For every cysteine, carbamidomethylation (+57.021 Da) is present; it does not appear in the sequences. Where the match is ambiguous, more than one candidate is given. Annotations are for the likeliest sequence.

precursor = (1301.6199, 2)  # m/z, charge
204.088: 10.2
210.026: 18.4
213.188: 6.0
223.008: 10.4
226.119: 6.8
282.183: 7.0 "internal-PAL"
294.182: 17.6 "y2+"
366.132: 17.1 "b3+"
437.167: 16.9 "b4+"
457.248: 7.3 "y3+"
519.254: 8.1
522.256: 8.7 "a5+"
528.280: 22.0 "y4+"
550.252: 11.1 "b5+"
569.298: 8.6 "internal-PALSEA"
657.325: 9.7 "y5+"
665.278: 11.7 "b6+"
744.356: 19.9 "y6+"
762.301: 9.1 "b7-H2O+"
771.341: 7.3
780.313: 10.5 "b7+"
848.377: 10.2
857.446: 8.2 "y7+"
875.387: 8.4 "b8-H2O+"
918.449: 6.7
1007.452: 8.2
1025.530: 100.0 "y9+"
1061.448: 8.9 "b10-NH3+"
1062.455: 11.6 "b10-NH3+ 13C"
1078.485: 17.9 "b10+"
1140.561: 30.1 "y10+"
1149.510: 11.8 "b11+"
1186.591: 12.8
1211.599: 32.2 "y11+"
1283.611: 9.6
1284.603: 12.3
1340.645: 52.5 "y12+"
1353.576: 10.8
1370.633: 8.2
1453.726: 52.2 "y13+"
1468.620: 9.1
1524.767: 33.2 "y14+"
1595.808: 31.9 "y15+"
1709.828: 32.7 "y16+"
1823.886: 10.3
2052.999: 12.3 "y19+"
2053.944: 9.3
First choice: YSDALDDLNAAIEADPALSEAYFK 0.99
PTMs: none | Formula: C116H172N26O42 | Error: +5.0 ppm | Precursor neutral mass: 2601.225 Da

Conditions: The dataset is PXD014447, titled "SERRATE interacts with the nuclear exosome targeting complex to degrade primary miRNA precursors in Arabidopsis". The sample analysed here came from Arabidopsis thaliana. Proteolysis was carried out with trypsin. MS used: Q Exactive.